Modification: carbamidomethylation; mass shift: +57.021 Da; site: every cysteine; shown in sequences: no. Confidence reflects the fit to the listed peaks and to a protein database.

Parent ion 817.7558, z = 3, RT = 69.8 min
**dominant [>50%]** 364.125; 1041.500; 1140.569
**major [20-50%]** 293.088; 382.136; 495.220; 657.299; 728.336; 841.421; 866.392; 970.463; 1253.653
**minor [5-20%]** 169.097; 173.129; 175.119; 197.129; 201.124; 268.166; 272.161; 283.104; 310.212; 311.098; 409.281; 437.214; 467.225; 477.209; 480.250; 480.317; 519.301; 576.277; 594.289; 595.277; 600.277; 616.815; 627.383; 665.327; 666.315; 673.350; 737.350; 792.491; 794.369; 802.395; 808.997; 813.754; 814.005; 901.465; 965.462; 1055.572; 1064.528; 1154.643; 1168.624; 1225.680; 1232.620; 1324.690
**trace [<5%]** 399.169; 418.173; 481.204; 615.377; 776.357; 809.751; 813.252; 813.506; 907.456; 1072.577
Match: SIAVGMIETLGFPAVVEAADSM[Oxidation]VK (high, 90%)
Molecular formula: C108H179N25O35S2 | Calculated monoisotopic mass: 2450.2437 Da | Precursor error: +0.8 ppm | Matched intensity: 20% | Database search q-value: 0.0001 | Neutral mass: 2450.246 Da
Fragment ions: 173.13 = a2 | 201.12 = b2 | 272.16 = b3 | 480.25 = y4 | 595.28 = y5 | 616.82 = y12^2 | 666.32 = y6 | 673.35 = y7-CH4SO | 737.35 = y7 | 802.40 = y8-CH4SO | 866.39 = y8 | 901.47 = y9-CH4SO | 965.46 = y9 | 1064.53 = y10 | 1072.58 = b11 | 1168.62 = y12-CH4SO | 1232.62 = y12

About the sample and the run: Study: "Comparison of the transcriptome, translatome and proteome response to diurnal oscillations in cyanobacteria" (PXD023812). The sample was taken from Synechocystis sp. PCC 6803 substr. GT-I. The sample: strain: PCC 6803 substrain GT-I; material: cells; medium: BG-11; setting: turbidostat photobioreactor, artificial day-night light regime, 7% CO2. Enzyme: trypsin. Spectra were recorded on Q Exactive HF using HCD fragmentation.